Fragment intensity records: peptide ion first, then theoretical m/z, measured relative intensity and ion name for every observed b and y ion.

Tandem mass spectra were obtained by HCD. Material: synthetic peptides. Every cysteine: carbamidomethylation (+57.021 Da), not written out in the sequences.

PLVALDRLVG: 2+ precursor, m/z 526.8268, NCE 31
175.108 30 y2
211.144 789 b2
310.213 240 b3
381.250 90 b4
383.235 70 b7^2+
439.777 120 b8^2+
444.293 70 y4
489.311 60 b9^2+
494.334 10 b5
559.320 130 y5
672.404 240 y6
743.441 709 y7
765.462 20 b7
842.509 999 y8
878.546 60 b8
955.594 240 y9

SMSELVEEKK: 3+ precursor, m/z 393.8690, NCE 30
147.113 333 y1
219.080 333 b2
275.208 500 y2
306.112 48 b3
316.684 71 y5^2+
373.226 166 y6^2+
404.250 262 y3
435.154 71 b4
437.748 71 y7^2+
481.264 380 y8^2+
533.293 833 y4
546.784 48 y9^2+
632.361 928 y5
745.445 999 y6
874.488 119 y7
961.520 143 y8

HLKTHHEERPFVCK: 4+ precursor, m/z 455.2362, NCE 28
147.113 100 y1
251.150 233 b2
307.143 83 y2
309.180 316 b5^2+
325.670 50 y5^2+
377.709 183 b6^2+
379.245 33 b3
390.204 133 b9^3+
401.198 999 y9^3+
403.721 33 y6^2+
406.212 33 y3
442.230 166 b7^2+
446.884 117 y10^3+
468.242 233 y7^2+
471.578 83 b11^3+
480.293 67 b4
480.566 67 y11^3+
504.600 183 b12^3+
506.752 33 b8^2+
523.265 433 y12^3+
532.763 383 y8^2+
553.280 33 y4
557.944 183 b13^3+
560.959 549 y13^3+
584.802 17 b9^2+
601.293 549 y9^2+
617.352 166 b5
650.333 100 y5
669.822 100 y10^2+
706.863 67 b11^2+
720.346 200 y11^2+
756.397 67 b12^2+
935.477 33 y7
1064.519 33 y8

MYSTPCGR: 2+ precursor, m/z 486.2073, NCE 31
175.119 40 y1
232.140 10 y2
245.116 40 y4^2+
295.111 120 b2
382.143 30 b3
392.171 20 y3
489.224 410 y4
590.271 130 y5
677.304 999 y6
840.367 270 y7

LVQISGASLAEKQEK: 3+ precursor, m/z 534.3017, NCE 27
147.113 30 y1
213.160 290 b2
276.155 20 y2
341.218 190 b3
404.214 20 y3
454.302 20 b4
466.756 50 y8^2+
502.275 30 y9^2+
530.785 180 y10^2+
532.309 40 y4
574.301 559 y11^2+
630.843 490 y12^2+
661.352 50 y5
694.873 999 y13^2+
732.389 90 y6
744.407 150 y14^2+
845.473 30 y7
932.505 60 y8
1003.542 10 y9
1060.563 40 y10
1147.595 120 y11

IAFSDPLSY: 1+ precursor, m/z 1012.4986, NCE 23
269.113 20 y2
332.197 20 b3
479.250 999 y4
534.256 210 b5
594.277 120 y5
631.309 80 b6
681.309 70 y6
744.393 320 b7
828.377 140 y7
831.425 320 b8
899.415 20 y8

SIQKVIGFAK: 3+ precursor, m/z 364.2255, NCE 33
147.113 689 y1
183.113 30 y3^2+
201.123 260 b2
218.150 729 y2
268.166 10 y5^2+
329.182 120 b3
365.218 230 y3
381.747 20 y7^2+
422.240 999 y4
437.263 230 b8^2+
457.277 40 b4
535.324 549 y5
556.345 220 b5
634.392 380 y6
726.451 50 b7
762.487 90 y7

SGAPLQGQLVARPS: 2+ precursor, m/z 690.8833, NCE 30
145.061 90 b2
203.103 230 y2
216.098 70 b3
313.151 90 b4
359.204 130 y3
426.235 110 b5
430.241 260 y4
478.270 50 y9^2+
529.309 200 y5
554.293 70 b6
583.338 999 y11^2+
589.836 20 b12^2+
611.315 40 b7
618.857 120 y12^2+
638.362 20 b13^2+
642.393 170 y6
739.373 30 b8
770.452 90 y7
827.473 619 y8
852.457 30 b9
951.526 20 b10
955.532 410 y9
1068.616 100 y10
1165.669 120 y11
1178.664 70 b12

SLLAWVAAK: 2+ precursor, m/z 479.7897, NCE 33
147.113 100 y1
201.123 909 b2
218.150 170 y2
287.671 20 y5^2+
289.187 480 y3
314.207 180 b3
379.732 20 y7^2+
385.245 40 b4
388.255 270 y4
574.335 519 y5
645.372 849 y6
741.429 10 b7
758.456 999 y7

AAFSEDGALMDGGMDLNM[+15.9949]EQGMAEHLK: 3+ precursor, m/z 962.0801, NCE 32
143.081 619 b2
147.113 340 y1
260.197 450 y2
290.150 699 b3
377.182 310 b4
397.256 999 y3
506.225 110 b5
526.298 440 y4
595.271 100 y10^2+
597.336 689 y5
621.251 160 b6
652.292 130 y11^2+
678.273 200 b7
708.834 70 y12^2+
728.376 150 y6
749.310 270 b8
766.348 120 y13^2+
785.397 639 y7
831.868 80 y14^2+
860.379 130 y15^2+
862.394 170 b9
888.889 390 y16^2+
913.456 300 y8
946.403 220 y17^2+
993.435 100 b10
1011.923 340 y18^2+
1042.499 300 y9
1068.465 370 y19^2+
1103.984 70 y20^2+
1132.494 150 y21^2+
1189.534 529 y10
1190.008 140 y22^2+
1298.045 90 y24^2+
1303.577 609 y11
1416.661 200 y12
1531.688 330 y13
1776.771 150 y16
1891.798 150 y17

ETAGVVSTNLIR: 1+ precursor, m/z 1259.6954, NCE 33
175.119 999 y1
288.203 130 y2
359.156 210 b4
401.287 170 y3
458.225 390 b5
557.293 190 b6
616.378 120 y5
703.410 120 y6
958.568 90 y9
972.500 130 b10
1029.605 140 y10
1130.653 430 y11

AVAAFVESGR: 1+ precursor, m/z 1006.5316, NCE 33
171.113 160 b2
175.119 500 y1
232.140 170 y2
242.150 649 b3
313.187 949 b4
319.172 999 y3
448.215 150 y4
460.255 879 b5
547.283 150 y5
559.324 280 b6
688.366 90 b7
694.352 80 y6
765.389 100 y7
775.398 30 b8
836.426 70 y8
935.495 20 y9

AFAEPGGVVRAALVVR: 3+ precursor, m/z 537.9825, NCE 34
175.119 70 y1
219.113 190 b2
290.150 80 b3
419.193 10 b4
442.295 10 y8^2+
548.851 60 y11^2+
597.378 999 y12^2+
661.899 150 y13^2+
697.417 639 y14^2+
770.952 20 y15^2+